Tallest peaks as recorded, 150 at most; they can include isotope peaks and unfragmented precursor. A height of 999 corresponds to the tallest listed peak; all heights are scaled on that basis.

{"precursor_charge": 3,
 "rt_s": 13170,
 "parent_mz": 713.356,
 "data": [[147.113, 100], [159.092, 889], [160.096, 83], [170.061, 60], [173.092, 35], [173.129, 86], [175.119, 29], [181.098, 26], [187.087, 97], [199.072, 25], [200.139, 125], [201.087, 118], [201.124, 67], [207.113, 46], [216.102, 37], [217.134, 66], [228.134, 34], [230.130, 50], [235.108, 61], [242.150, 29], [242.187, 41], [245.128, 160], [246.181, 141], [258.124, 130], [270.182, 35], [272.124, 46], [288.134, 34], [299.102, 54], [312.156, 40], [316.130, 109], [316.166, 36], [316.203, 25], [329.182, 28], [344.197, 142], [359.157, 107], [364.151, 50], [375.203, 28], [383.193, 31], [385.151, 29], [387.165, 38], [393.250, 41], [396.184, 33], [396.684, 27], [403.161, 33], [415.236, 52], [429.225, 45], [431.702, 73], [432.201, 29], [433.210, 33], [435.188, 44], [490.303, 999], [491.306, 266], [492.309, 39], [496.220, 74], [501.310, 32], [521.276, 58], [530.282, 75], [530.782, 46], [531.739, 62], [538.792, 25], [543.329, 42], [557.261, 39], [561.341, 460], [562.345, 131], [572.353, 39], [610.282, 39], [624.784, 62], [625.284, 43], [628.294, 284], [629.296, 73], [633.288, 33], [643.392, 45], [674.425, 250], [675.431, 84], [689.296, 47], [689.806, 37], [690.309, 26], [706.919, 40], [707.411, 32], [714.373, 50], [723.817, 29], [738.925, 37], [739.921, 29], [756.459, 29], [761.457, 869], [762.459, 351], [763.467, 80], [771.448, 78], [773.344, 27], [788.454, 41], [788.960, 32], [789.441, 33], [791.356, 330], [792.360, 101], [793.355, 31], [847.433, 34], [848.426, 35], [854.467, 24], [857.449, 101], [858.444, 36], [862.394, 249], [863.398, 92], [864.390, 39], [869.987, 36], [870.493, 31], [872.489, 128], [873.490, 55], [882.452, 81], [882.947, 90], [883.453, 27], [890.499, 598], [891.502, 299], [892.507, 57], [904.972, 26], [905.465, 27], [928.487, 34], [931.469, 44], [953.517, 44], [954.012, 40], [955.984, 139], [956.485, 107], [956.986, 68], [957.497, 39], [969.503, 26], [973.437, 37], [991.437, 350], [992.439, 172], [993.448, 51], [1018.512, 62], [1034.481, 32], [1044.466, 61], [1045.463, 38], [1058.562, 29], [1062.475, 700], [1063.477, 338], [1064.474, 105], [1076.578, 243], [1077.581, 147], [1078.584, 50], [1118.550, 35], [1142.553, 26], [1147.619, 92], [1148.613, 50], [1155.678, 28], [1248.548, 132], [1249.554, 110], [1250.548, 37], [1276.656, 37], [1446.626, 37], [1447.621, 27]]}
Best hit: KDDPTAYAEAWESLAPFVK - 0.99
Elemental formula: C99H144N22O31
Backbone bonds with an ion: 15 of 18
Order not shown by the fragments: K1-D3, P4-T5
Peak labels:
y1	147.113
immonium W	159.092
immonium W isotope	160.096
int TA	173.092
int SL-28	173.129
int AE	201.087
int SL	201.124
int AY-28	207.113
int PF-28	217.134
int AW-28	230.130
int AY	235.108
int PF	245.128
y2	246.181
int AW	258.124
int AEA	272.124
int WE-28	288.134
int WE	316.130
int APF	316.166
int PFV	344.197
b3	359.157
int YAE	364.151
int WES-18	385.151
int EAW	387.165
y3	393.250
b7^2	396.184
b7^2 isotope	396.684
int WES	403.161
int APFV	415.236
b8^2	431.702
b8^2 isotope	432.201
int PTAY	433.210
int AYAE	435.188
y4	490.303
y4 isotope	491.306
y4 2nd isotope	492.309
b9^2	496.220
y9-17^2	530.282
y9-17^2 isotope	530.782
b10^2	531.739
y9^2	538.792
b5	557.261
y5	561.341
y5 isotope	562.345
b6-18	610.282
b11^2	624.784
b11^2 isotope	625.284
b6	628.294
b6 isotope	629.296
int PTAYAE	633.288
y6	674.425
y6 isotope	675.431
b12^2	689.296
b13-18^2	723.817
y7	761.457
y7 isotope	762.459
y7 2nd isotope	763.467
b7-18	773.344
b7	791.356
b7 isotope	792.360
b8	862.394
b8 isotope	863.398
y8-18	872.489
y8-18 isotope	873.490
y8	890.499
y8 isotope	891.502
y8 2nd isotope	892.507
b9	991.437
b9 isotope	992.439
b9 2nd isotope	993.448
a10	1034.481
b10-18	1044.466
b10-18 isotope	1045.463
y9-18	1058.562
b10	1062.475
b10 isotope	1063.477
b10 2nd isotope	1064.474
y9	1076.578
y9 isotope	1077.581
y9 2nd isotope	1078.584
y10	1147.619
y10 isotope	1148.613
b11	1248.548
b11 isotope	1249.554
b11 2nd isotope	1250.548
y11	1276.656
b13-18	1446.626
b13-18 isotope	1447.621

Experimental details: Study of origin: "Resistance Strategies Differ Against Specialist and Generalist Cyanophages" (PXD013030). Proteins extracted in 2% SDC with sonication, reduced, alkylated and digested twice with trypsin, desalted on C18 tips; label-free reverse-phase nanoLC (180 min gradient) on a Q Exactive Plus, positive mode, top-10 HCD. Experimental condition: organism: Synechococcus; treatment: cyanophage infection. Enzyme: trypsin. Fragmented by HCD.